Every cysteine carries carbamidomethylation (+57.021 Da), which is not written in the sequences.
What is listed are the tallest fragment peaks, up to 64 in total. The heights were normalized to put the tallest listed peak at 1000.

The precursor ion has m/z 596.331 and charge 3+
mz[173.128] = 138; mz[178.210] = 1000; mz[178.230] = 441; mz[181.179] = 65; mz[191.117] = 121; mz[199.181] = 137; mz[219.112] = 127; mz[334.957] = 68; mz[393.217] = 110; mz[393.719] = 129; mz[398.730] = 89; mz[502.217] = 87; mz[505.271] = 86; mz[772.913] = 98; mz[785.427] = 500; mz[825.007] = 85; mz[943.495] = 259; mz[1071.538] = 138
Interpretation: FALASLLQSAPDVK[GG]GR
Reliability: 0.90
Chemical formula: C79H131N23O24; Calculated mass: 1785.9737 Da; Cleavages seen: 3 of 15; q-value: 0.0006; Protein's organism: Homo sapiens; Observed mass: 1785.971 Da
Fragment ions:
mz,ion
191.12,a2
219.11,b2
393.22,y6++
785.43,y6
943.50,y8

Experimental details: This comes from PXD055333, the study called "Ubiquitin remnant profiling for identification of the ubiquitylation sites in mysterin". Species: Homo sapiens. Conditions of this sample: strain: HEK293T; material: cells; genotype: mysterin wild type overexpression; extract: K-ε-GG ubiquitin remnant peptide enrichment. Peptides were produced with trypsin as the protease. The fragmentation method was HCD, and the measurements were made on Orbitrap Fusion Lumos.